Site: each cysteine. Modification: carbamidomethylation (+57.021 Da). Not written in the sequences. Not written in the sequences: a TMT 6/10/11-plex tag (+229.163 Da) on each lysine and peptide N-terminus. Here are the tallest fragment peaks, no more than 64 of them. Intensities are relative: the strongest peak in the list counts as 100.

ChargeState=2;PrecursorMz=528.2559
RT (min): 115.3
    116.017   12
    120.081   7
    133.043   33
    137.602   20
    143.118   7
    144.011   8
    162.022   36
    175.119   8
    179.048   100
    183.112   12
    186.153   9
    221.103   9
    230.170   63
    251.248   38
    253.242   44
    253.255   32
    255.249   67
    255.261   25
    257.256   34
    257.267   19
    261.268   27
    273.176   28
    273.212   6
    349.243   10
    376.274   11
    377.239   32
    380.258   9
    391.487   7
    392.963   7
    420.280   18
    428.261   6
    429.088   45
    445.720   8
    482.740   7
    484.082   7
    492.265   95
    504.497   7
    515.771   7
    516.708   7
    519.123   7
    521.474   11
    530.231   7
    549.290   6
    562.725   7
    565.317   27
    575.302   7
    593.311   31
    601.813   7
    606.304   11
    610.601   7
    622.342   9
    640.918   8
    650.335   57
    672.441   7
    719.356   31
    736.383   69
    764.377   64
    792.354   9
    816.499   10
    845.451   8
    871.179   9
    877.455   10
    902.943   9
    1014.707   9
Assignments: 120.081: imm(F), 133.043: imm(C(cam)), 179.048: y1+, 230.170: cleaved tag, 349.243: a1+, 377.239: b1+, 492.265: b2+, 565.317: a3+, 575.302: b3-H2O+, 593.311: b3+, 622.342: a4+, 650.335: b4+, 736.383: a5+, 764.377: b5+, 877.455: b6+
Rank 1: FDTGNLC
Assignment confidence: 98%
Competing matches: none
Modifications: only the fixed ones; Formula: C42[13C]4H71N10[15N]O15S; Mass error: +1.5 ppm; Matched intensity: 45%; Species: Cyprinodon variegatus; Neutral mass: 1054.497 Da; Specificity: one end was not made by the enzyme

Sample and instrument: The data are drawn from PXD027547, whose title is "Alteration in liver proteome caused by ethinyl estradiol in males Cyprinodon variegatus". This sample is of Cyprinodon variegatus origin. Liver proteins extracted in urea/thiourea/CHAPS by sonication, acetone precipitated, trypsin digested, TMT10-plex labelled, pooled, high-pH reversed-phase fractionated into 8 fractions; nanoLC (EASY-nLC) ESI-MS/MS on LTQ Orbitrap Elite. Digestion was done with trypsin. The mass spectrometer used for acquisition was LTQ Orbitrap Elite.